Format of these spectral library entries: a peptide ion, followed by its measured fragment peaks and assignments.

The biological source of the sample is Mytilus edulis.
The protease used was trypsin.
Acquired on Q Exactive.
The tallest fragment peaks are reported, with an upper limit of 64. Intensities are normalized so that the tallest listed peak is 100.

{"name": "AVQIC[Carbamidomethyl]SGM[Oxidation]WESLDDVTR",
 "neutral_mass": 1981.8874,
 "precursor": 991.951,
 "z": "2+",
 "x": [601.318, 299.171, 1507.632, 805.410, 1572.638, 1120.537, 1348.630, 1621.736, 934.449, 1347.636, 1121.523, 1571.654, 171.112, 1411.615, 1261.595, 490.259, 375.233, 1260.579, 143.117, 1325.596, 341.182, 1620.729, 226.154, 276.165, 214.154, 470.225, 1088.362, 175.119, 187.070, 605.292, 844.268, 1203.558, 718.366, 1686.725, 245.075, 1143.696, 242.149, 412.252, 504.261, 1555.613, 600.208, 1762.569, 138.055, 1241.614, 634.281, 451.519, 488.229, 341.145, 356.145, 471.765, 197.128, 204.087, 454.299, 147.113, 442.220, 201.124, 270.145, 256.128, 274.123, 168.065, 228.133, 217.080, 169.061, 215.105],
 "height": [100, 79, 59, 51, 42, 40, 36, 35, 34, 32, 26, 25, 25, 25, 24, 24, 23, 22, 20, 19, 19, 18, 17, 17, 17, 10, 10, 9, 9, 9, 8, 8, 8, 8, 7, 7, 7, 7, 7, 6, 6, 6, 6, 6, 5, 5, 5, 5, 5, 5, 5, 5, 5, 5, 4, 4, 4, 4, 4, 4, 4, 4, 4, 4],
 "label": ["", "b3", "", "y7", "", "y9", "", "", "y8", "", "", "y13", "b2", "y12", "", "y4", "y3", "y11-CH4SO", "a2", "", "", "y14-CH4SO", "", "y2", "", "", "", "y1", "", "y5", "", "y10-CH4SO", "y6", "", "", "", "", "b4", "", "", "", "", "", "", "y10^2", "", "", "", "", "", "", "", "", "", "", "", "", "", "", "", "", "", "", ""]}
Confidence: very strong, 99%

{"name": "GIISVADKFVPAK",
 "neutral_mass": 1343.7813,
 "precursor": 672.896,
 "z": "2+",
 "x": [631.328, 630.325, 120.080, 199.180, 304.160, 903.446, 1117.558, 186.123, 341.216, 227.174, 629.323, 129.102, 902.443, 803.376, 233.164, 804.369, 175.118, 1116.557, 315.201, 147.112, 214.117, 136.075, 228.133, 110.071, 1084.516, 143.117, 836.400, 1003.524, 261.159, 901.440, 183.112, 218.149, 802.372, 875.499, 983.465, 1002.517, 171.112, 1061.600, 221.127, 747.399, 735.353, 852.405, 201.122, 130.086, 169.096, 254.148, 1115.554, 413.293, 965.487, 272.158, 141.102, 327.203, 561.296, 197.128, 1112.565, 420.239, 183.148, 975.503, 442.290, 440.287, 876.457, 133.060, 313.186, 169.132],
 "height": [100, 72, 71, 54, 53, 44, 43, 42, 39, 32, 31, 30, 30, 30, 29, 28, 28, 25, 24, 20, 19, 18, 17, 17, 16, 16, 15, 15, 14, 14, 12, 12, 11, 11, 11, 11, 10, 10, 10, 10, 10, 10, 10, 9, 9, 9, 8, 8, 8, 8, 8, 8, 8, 7, 7, 7, 7, 7, 7, 7, 7, 6, 6, 6],
 "label": ["", "", "immonium F", "", "", "", "", "", "", "", "", "y1-H2O", "", "", "", "", "", "", "y3", "y1", "", "", "", "", "", "a2", "", "", "", "", "", "y2", "", "y8", "", "", "b2", "y10", "", "", "", "", "y2-NH3", "y1-NH3", "", "", "", "", "", "", "", "", "", "", "", "", "", "", "", "", "", "", "", ""]}
Confidence: very strong, 98%